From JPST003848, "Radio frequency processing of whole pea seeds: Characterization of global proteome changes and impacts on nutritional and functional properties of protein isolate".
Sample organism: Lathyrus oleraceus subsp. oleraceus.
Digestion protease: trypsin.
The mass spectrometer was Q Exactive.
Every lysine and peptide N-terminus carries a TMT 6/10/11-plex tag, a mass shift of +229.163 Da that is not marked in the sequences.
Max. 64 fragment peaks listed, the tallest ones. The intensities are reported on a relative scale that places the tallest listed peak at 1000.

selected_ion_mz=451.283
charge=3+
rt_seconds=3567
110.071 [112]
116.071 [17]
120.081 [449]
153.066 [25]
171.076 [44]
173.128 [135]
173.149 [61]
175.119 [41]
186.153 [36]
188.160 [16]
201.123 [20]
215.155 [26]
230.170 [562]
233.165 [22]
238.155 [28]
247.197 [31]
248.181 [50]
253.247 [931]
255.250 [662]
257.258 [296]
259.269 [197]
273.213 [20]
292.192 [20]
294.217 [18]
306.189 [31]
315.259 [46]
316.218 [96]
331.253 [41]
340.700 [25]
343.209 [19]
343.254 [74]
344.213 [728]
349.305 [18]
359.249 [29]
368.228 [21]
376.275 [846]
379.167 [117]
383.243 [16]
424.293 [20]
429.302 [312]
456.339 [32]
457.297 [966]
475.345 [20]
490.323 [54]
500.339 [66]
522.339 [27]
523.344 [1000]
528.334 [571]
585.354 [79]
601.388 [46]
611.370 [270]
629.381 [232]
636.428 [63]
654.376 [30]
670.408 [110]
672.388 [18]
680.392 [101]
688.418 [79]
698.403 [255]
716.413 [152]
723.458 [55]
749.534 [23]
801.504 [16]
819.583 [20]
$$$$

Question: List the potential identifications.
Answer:
#1 NLATSLFK (prob. 0.99)

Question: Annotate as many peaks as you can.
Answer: 376.275 (y1+), 523.344 (y2+), 636.428 (y3+), 723.458 (y4+), 344.213 (b1+), 457.297 (b2+), 528.334 (b3+), 629.381 (b4+), 716.413 (b5+), 359.249 (y1-NH3+), 611.370 (b4-H2O+), 698.403 (b5-H2O+), 316.218 (a1+), 429.302 (a2+), 500.339 (a3+), 601.388 (a4+), 688.418 (a5+), 173.128 (int SL-CO), 201.123 (int SL), 120.081 (F immonium), 230.170 (cleaved tag)

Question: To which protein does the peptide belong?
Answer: 60S ribosomal protein L7a (KIW84_073987, A0A9D4VQZ9, Pisum sativum), residues 132 to 139.

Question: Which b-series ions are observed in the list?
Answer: b1, b2, b3, b4 and b5.